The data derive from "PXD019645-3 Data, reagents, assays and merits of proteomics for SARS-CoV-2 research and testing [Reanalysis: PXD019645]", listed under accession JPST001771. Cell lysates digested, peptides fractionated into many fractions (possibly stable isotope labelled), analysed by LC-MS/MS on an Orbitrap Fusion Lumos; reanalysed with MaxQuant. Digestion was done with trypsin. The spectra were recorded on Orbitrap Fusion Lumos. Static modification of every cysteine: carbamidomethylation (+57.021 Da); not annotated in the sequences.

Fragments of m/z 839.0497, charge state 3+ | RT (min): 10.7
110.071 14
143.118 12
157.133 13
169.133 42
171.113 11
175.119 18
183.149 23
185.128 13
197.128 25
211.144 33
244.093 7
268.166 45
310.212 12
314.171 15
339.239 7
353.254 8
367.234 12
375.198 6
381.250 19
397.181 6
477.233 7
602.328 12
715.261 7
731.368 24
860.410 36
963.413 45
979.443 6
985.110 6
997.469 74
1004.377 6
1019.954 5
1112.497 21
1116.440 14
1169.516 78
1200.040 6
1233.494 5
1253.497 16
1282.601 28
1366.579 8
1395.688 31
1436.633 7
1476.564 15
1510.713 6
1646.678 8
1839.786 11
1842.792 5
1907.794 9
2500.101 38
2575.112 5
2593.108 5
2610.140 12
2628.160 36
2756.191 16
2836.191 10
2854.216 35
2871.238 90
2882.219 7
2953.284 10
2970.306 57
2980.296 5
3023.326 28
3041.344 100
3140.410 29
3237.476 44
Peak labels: y1 +R (175.119) | y5 (715.261) | y8 +CQI (1116.440) | y9 +H (1253.497) | y10 +L (1366.579) | y15²⁺ (963.413) | y16²⁺ +I (1019.954) | b2 +AL (185.128) | b3 +E (314.171) | b4 +Y (477.233) | a2 (157.133) | immonium H (110.071)
Rank 1: ALEYIPNNAYLHCQIGCCYR (90%)
Error: +1.2 ppm | Share of listed intensity explained: 13% | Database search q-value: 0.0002 | Residues the ladder does not order: A1-L2, P6-Y10, C13-I15, G16-Y19